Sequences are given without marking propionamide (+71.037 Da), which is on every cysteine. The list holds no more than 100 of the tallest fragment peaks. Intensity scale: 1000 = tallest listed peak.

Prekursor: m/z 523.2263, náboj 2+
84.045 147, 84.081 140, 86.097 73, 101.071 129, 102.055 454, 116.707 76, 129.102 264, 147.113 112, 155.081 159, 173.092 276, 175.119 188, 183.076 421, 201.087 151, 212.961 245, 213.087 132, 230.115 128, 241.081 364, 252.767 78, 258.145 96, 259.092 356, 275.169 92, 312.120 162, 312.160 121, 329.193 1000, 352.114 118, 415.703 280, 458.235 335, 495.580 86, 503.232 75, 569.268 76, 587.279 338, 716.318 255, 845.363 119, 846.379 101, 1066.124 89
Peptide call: EAEEEEPGR
Reliability: 99%
Formula: C41H64N12O20 | Precursor error: +2.0 ppm | Bond coverage: 6 of 8 | Precursor neutral mass: 1044.438 Da
What each peak is: {"84.045": "immonium E-18", "102.055": "a1", "155.081": "internal PG", "173.092": "a2", "175.119": "y1", "183.076": "b2-18", "201.087": "b2", "241.081": "internal EE-18", "259.092": "internal EE", "312.120": "b3-18", "329.193": "y3", "458.235": "y4", "569.268": "y5-18", "587.279": "y5", "716.318": "y6", "845.363": "y7"}

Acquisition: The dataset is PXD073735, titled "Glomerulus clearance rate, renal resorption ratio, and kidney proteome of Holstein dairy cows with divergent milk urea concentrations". Sampled organism(s): Bos taurus. Recorded for this sample: strain: German Holstein; material: kidney cortex and medulla; medium: total mixed ration, 15% crude protein. Digestion protease: trypsin. Note that the instrument was Q Exactive HF.